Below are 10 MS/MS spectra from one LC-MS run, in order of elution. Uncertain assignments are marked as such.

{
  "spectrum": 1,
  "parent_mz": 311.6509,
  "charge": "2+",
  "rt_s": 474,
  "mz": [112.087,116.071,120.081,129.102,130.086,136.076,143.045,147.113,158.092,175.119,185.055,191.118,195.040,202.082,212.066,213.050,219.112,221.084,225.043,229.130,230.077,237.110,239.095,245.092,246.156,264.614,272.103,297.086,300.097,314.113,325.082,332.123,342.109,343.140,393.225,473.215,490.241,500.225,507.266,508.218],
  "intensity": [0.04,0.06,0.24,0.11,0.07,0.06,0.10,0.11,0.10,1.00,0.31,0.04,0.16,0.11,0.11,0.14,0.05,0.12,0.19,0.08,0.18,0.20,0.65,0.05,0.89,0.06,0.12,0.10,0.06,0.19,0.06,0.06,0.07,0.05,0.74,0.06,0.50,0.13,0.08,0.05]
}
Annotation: no ion series assigned
Candidate peptides: not identified

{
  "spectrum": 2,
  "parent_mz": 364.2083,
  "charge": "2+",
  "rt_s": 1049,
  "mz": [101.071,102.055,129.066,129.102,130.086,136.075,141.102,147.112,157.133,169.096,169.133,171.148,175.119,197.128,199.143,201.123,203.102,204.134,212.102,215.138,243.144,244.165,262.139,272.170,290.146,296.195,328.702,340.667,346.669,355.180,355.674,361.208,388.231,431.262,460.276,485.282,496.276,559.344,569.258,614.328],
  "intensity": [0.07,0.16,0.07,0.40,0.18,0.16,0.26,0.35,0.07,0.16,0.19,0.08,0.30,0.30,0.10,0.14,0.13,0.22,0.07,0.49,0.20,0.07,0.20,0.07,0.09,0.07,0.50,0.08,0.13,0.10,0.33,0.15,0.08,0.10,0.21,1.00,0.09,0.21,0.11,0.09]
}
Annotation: no ion series assigned
Candidate peptides: no reliable match

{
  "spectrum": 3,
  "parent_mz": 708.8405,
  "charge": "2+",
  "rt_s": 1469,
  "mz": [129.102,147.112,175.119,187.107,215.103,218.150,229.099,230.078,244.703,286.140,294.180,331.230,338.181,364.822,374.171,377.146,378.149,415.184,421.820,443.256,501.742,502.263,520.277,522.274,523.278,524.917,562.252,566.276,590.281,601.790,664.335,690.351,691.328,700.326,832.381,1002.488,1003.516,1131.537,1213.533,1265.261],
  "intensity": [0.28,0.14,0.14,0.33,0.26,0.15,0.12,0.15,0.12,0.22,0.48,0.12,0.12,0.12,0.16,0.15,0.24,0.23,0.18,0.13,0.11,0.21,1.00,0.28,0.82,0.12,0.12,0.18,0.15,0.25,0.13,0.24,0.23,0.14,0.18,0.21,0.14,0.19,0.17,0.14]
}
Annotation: 147.112 [y1], 832.381 [y7], 1002.488 [y9], 501.742 [y9++], 1131.537 [y10], 566.276 [y10++], 601.790 [y11++], 215.103 [b2], 286.140 [b3], 415.184 [b4], 1213.533 [b11], 129.102 [y1-H2O], 187.107 [a2], 700.326 [prec-NH3++]
Candidate peptides:
1) DVAEAVNNREDGK, 85%
Error: +1.7 ppm | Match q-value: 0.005

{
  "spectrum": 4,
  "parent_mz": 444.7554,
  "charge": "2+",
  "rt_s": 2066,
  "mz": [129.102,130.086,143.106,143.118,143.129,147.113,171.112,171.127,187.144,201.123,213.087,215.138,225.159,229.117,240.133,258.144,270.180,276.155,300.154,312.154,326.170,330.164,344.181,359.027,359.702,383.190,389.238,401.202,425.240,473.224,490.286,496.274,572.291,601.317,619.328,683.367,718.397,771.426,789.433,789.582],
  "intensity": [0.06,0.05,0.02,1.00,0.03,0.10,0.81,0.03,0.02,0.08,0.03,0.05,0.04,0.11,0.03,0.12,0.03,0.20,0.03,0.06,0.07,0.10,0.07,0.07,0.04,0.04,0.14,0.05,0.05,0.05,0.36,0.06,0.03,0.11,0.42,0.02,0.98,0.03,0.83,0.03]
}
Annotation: no ion series assigned
Candidate peptides: not identified

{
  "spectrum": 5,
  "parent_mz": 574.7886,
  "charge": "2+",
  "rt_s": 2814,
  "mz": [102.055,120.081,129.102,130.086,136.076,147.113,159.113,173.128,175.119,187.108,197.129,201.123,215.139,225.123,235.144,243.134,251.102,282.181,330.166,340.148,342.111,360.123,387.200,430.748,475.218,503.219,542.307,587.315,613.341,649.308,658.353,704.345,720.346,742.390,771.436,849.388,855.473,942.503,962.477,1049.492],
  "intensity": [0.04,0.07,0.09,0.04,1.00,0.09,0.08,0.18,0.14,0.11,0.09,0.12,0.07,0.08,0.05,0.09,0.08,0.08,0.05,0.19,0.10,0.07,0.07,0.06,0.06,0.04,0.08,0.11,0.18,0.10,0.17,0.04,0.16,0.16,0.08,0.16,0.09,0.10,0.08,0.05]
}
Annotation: 175.119 [y1], 387.200 [y3], 587.315 [y5], 658.353 [y6], 771.436 [y7], 360.123 [b3-H2O], 102.055 [a1]
Candidate peptides:
1) ETM(ox)IASLPDR, 80%

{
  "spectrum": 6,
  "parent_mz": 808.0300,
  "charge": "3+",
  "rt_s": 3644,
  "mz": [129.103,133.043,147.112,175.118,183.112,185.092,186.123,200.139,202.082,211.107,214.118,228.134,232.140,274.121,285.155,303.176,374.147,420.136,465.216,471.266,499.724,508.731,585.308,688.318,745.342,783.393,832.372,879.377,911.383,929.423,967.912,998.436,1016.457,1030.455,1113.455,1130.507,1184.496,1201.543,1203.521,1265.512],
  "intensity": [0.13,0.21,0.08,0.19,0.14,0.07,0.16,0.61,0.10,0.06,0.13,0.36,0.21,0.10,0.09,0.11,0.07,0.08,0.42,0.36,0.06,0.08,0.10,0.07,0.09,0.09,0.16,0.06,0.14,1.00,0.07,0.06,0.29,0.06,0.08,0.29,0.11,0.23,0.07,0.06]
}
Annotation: no ion series assigned
Candidate peptides: no confident match

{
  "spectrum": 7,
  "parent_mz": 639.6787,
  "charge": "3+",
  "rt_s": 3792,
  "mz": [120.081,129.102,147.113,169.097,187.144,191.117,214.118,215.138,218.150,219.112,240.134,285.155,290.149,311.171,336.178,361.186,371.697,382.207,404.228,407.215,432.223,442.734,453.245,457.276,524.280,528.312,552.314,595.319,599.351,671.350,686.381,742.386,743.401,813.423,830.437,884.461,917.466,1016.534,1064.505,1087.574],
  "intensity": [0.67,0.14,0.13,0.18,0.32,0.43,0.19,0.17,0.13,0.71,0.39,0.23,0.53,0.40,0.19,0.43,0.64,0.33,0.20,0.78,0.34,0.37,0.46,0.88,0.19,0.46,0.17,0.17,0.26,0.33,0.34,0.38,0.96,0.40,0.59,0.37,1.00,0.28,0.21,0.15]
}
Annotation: no ion series assigned
Candidate peptides: unassigned

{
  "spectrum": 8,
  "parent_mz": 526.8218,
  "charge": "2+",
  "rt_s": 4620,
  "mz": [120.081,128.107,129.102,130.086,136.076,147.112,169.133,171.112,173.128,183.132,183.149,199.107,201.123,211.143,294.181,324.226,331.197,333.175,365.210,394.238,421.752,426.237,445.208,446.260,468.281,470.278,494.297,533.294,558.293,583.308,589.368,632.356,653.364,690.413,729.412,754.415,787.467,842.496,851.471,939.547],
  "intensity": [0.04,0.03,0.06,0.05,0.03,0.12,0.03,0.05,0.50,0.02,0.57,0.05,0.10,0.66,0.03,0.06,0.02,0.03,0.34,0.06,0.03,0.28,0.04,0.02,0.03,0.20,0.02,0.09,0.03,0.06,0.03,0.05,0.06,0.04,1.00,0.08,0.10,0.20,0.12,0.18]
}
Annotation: 632.356 [y5], 729.412 [y6], 365.210 [y6++], 842.496 [y7], 421.752 [y7++], 939.547 [y8], 470.278 [y8++], 211.143 [b2], 324.226 [b3], 183.149 [a2]
Candidate peptides:
1) IPLPIAC(cam)LR, 35%

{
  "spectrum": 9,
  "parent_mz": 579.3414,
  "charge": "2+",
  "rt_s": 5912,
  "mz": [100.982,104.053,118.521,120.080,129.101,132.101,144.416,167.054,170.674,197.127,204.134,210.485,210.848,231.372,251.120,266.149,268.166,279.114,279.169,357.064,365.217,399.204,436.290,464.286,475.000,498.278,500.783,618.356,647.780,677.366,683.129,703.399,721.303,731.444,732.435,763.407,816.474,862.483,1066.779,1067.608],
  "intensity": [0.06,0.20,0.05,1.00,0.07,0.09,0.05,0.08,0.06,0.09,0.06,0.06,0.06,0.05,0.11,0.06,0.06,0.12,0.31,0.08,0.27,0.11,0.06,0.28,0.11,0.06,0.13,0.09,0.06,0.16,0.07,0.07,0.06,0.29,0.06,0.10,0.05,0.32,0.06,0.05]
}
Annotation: no ion series assigned
Candidate peptides: no reliable match

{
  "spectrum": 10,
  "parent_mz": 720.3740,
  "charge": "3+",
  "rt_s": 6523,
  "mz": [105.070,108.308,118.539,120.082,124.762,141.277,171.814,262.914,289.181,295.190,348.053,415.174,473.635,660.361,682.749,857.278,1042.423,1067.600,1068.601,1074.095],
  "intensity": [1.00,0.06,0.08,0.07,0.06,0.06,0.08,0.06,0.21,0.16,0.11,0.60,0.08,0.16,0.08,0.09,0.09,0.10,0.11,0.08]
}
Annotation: no ion series assigned
Candidate peptides: not identified

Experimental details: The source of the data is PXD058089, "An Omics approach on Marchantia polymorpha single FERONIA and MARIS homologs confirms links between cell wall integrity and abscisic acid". Sample organism: Marchantia polymorpha. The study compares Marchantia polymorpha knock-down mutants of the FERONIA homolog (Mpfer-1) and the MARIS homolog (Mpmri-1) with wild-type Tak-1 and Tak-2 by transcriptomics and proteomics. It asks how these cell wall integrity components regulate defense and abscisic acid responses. The proteins had been digested by trypsin. Precursors were fragmented using HCD; instrument: Q Exactive Plus.